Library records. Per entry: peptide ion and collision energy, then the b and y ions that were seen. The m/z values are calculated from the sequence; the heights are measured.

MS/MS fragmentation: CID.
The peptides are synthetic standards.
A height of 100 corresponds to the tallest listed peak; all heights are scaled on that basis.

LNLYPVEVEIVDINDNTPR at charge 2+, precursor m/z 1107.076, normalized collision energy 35
341.218:4.79 b3
373.219:4.70 y3
487.262:8.06 y4
504.282:13.73 b4
522.259:2.34 y9²⁺
601.334:3.44 b5
602.289:17.42 y5
643.323:3.34 y11²⁺
700.403:5.45 b6
716.332:41.67 y6
757.378:4.19 y13²⁺
829.416:33.01 y7
829.445:33.01 b7
855.439:24.84 y15²⁺
928.514:22.68 b8
936.971:30.10 y16²⁺
944.443:91.02 y8
993.513:13.61 y17²⁺
1043.512:73.19 y9
1050.534:12.77 y18²⁺
1057.556:7.52 b9
1156.596:36.40 y10
1170.641:14.65 b10
1269.709:21.30 b11
1285.638:43.53 y11
1384.707:35.42 y12
1384.736:35.42 b12
1497.820:15.38 b13
1513.749:20.80 y13
1611.863:5.27 b14
1612.818:5.17 y14
1709.870:100.00 y15
1726.890:2.98 b15
1840.933:2.99 b16
1872.934:2.82 y16
1941.980:3.97 b17

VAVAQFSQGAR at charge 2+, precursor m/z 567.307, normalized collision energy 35
171.113:9.02 b2
175.119:7.52 y1
246.156:4.58 y2
259.638:0.33 y5²⁺
270.181:25.32 b3
303.178:26.49 y3
341.218:19.10 b4
397.201:11.14 y7²⁺
431.236:21.88 y4
432.720:8.12 y8²⁺
469.277:24.11 b5
482.254:81.15 y9²⁺
517.773:8.34 y10²⁺
518.268:72.85 y5
616.345:26.78 b6
665.337:100.00 y6
703.377:8.25 b7
793.395:82.18 y7
831.436:17.76 b8
864.432:85.89 y8
888.457:4.61 b9
959.495:19.73 b10
963.501:26.20 y9
1034.538:2.15 y10

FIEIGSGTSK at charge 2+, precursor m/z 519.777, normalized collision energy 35
147.113:0.03 y1
234.145:3.74 y2
261.160:32.20 b2
335.193:0.97 y3
390.202:21.98 b3
392.214:3.34 y4
446.243:0.96 y9²⁺
479.246:6.46 y5
503.286:15.27 b4
536.267:33.57 y6
560.308:2.65 b5
647.340:2.06 b6
649.352:29.37 y7
704.361:0.40 b7
778.394:100.00 y8
805.409:0.64 b8
891.478:1.73 y9
892.441:1.11 b9

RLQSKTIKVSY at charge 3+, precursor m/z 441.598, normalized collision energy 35
135.600:0.07 b2²⁺
182.081:29.64 y1
199.629:1.26 b3²⁺
243.145:0.82 b4²⁺
269.113:26.64 y2
270.192:12.21 b2
305.184:3.88 y5²⁺
307.193:3.64 b5²⁺
355.708:12.55 y6²⁺
357.716:21.67 b6²⁺
368.182:3.44 y3
398.251:27.49 b3
414.259:8.55 b7²⁺
419.755:4.41 y7²⁺
478.306:26.64 b8²⁺
485.283:36.99 b4
496.277:35.03 y4
527.301:2.46 y9²⁺
527.840:46.73 b9²⁺
571.356:100.00 b10²⁺
583.843:0.54 y10²⁺
609.361:39.38 y5
613.378:80.52 b5
710.408:42.04 y6
714.426:1.25 b6
827.510:3.51 b7
838.503:1.20 y7
925.535:0.44 y8
955.605:0.10 b8
1141.705:0.06 b10
1166.678:0.03 y10

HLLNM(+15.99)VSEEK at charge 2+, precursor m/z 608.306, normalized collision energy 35
251.150:50.93 b2
276.155:12.78 y2
313.160:0.72 b5²⁺
362.694:0.33 b6²⁺
364.234:5.47 b3
405.198:1.85 y3
406.210:1.03 b7²⁺
426.692:0.54 y7²⁺
470.731:0.37 b8²⁺
478.277:3.25 b4
483.234:0.55 y8²⁺
492.230:10.32 y4
535.253:0.61 b9²⁺
539.776:6.85 y9²⁺
591.298:5.51 y5
625.313:4.02 b5
724.381:9.81 b6
738.334:4.81 y6
811.413:3.80 b7
852.377:26.93 y7
940.456:26.00 b8
965.461:100.00 y8
1069.498:12.04 b9
1078.545:21.84 y9

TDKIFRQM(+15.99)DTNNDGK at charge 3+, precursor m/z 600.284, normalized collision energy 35
173.092:0.16 b3²⁺
204.134:15.05 y2
217.082:2.49 b2
217.106:2.49 y4²⁺
229.634:0.06 b4²⁺
274.127:0.07 y5²⁺
303.168:0.10 b5²⁺
319.161:0.96 y3
324.651:0.20 y6²⁺
345.177:5.49 b3
381.219:2.58 b6²⁺
382.164:0.26 y7²⁺
433.204:1.17 y4
445.248:2.42 b7²⁺
455.682:0.70 y8²⁺
458.261:18.26 b4
518.766:2.13 b8²⁺
519.711:1.62 y9²⁺
547.247:4.02 y5
576.279:8.50 b9²⁺
605.329:1.22 b5
626.803:1.17 b10²⁺
648.295:14.60 y6
671.296:58.01 y11²⁺
683.825:1.90 b11²⁺
727.838:100.00 y12²⁺
740.846:3.92 b12²⁺
761.430:3.07 b6
763.322:4.62 y7
791.886:35.79 y13²⁺
798.360:82.52 b13²⁺
826.870:6.57 b14²⁺
849.399:2.68 y14²⁺
889.489:0.87 b7
910.357:1.60 y8
1036.524:0.68 b8
1038.416:0.98 y9
1151.551:1.21 b9
1194.517:0.10 y10
1252.599:1.38 b10
1341.585:0.02 y11
1366.642:0.04 b11

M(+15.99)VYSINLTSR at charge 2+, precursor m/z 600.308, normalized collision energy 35
175.119:0.79 y1
247.111:22.46 b2
262.151:7.23 y2
352.208:0.25 y6²⁺
363.199:17.57 y3
410.174:32.96 b3
476.283:8.40 y4
477.256:4.22 y8²⁺
497.206:6.72 b4
526.790:0.61 y9²⁺
590.326:36.04 y5
610.291:1.96 b5
703.410:19.08 y6
724.333:3.55 b6
790.442:55.32 y7
837.417:7.63 b7
938.465:3.40 b8
953.505:100.00 y8
1025.497:0.65 b9
1052.573:1.79 y9

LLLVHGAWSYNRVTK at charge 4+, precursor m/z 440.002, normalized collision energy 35
147.113:0.19 y1
174.118:0.01 y3²⁺
227.175:6.17 b2
248.160:0.19 y2
252.169:0.03 y4²⁺
288.697:0.22 b5²⁺
289.828:0.02 y7³⁺
309.190:0.11 y5²⁺
317.208:0.05 b6²⁺
340.259:0.39 b3
347.229:0.21 y3
375.533:0.16 y9³⁺
390.722:0.18 y6²⁺
394.540:0.09 y10³⁺
434.238:0.57 y7²⁺
445.766:0.05 b8²⁺
473.249:6.34 y12³⁺
489.282:0.08 b9²⁺
503.330:0.10 y4
503.949:0.11 b13³⁺
510.944:100.00 y13³⁺
527.277:0.93 y8²⁺
537.632:0.57 b14³⁺
548.639:28.49 y14³⁺
562.796:0.33 y9²⁺
570.814:0.05 b10²⁺
576.387:0.07 b5
591.307:4.02 y10²⁺
617.373:0.31 y5
627.835:0.04 b11²⁺
633.408:0.03 b6
659.836:2.89 y11²⁺
704.445:0.10 b7
705.886:0.10 b12²⁺
709.370:1.19 y12²⁺
755.420:0.06 b13²⁺
765.912:0.09 y13²⁺
780.436:0.11 y6
867.468:0.04 y7
890.525:0.02 b8
977.557:0.01 b9
1053.548:0.03 y8
1181.606:0.01 y10

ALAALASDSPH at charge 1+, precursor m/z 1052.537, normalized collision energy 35
327.203:8.84 b4
340.162:15.15 y3
440.287:34.08 b5
455.188:17.47 y4
511.324:57.08 b6
542.221:62.65 y5
598.356:39.04 b7
613.258:74.37 y6
713.383:39.21 b8
726.342:47.71 y7
797.379:46.75 y8
800.415:100.00 b9
868.416:41.06 y9
897.468:23.57 b10
981.500:2.56 y10

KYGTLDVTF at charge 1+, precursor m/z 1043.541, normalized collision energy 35
292.166:0.43 b2
349.187:2.06 b3
366.202:0.35 y3
450.235:4.44 b4
481.229:0.95 y4
563.319:20.30 b5
594.313:0.41 y5
678.346:62.21 b6
695.361:0.74 y6
752.383:3.75 y7
777.414:100.00 b7
878.462:92.87 b8
915.446:15.83 y8

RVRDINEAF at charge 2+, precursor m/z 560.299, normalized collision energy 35
166.086:4.31 y1
237.123:4.35 y2
256.177:5.60 b2
264.156:38.70 b4²⁺
320.698:2.25 b5²⁺
366.166:3.08 y3
377.720:18.81 b6²⁺
412.278:14.92 b3
432.714:0.22 y7²⁺
442.241:100.00 b7²⁺
477.759:54.25 b8²⁺
480.209:1.73 y4
482.248:1.28 y8²⁺
527.305:68.80 b4
593.293:19.04 y5
640.389:2.35 b5
708.320:0.55 y6
754.432:0.62 b6
864.421:1.98 y7
883.474:0.36 b7
954.512:0.61 b8
963.489:6.05 y8

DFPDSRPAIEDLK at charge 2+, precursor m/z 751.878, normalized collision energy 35
260.197:12.68 y2
263.103:0.92 b2
360.155:1.47 b3
375.224:2.64 y3
393.224:0.19 y7²⁺
471.274:0.26 y8²⁺
475.182:0.55 b4
504.266:2.30 y4
514.790:28.10 y9²⁺
562.214:0.33 b5
564.770:0.91 b10²⁺
572.304:1.78 y10²⁺
617.350:1.03 y5
620.830:22.41 y11²⁺
622.283:1.01 b11²⁺
678.825:2.74 b12²⁺
688.388:0.99 y6
694.364:100.00 y12²⁺
718.315:5.33 b6
785.440:6.11 y7
815.368:0.24 b7
886.405:0.93 b8
941.541:1.18 y8
999.489:4.25 b9
1028.573:6.82 y9
1128.532:14.33 b10
1143.600:1.05 y10
1240.653:3.74 y11
1243.559:37.26 b11
1356.643:10.50 b12

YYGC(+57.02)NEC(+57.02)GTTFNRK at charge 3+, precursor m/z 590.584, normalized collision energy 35
209.132:0.01 y3²⁺
303.214:0.20 y2
327.134:7.68 b2
333.190:0.28 y5²⁺
383.714:0.22 y6²⁺
384.155:1.13 b3
412.225:0.74 y7²⁺
417.257:0.39 y3
492.240:2.31 y8²⁺
544.186:0.54 b4
556.761:0.60 y9²⁺
564.325:0.95 y4
613.783:2.37 y10²⁺
658.229:0.29 b5
665.373:0.76 y5
693.798:5.83 y11²⁺
722.309:100.00 y12²⁺
766.421:0.28 y6
787.272:0.30 b6
803.840:21.69 y13²⁺
812.319:0.21 b13²⁺
823.442:0.50 y7
947.302:0.12 b7
983.473:0.36 y8
1004.324:0.05 b8
1105.371:0.02 b9
1112.515:0.05 y9
1206.419:0.01 b10
1226.558:0.06 y10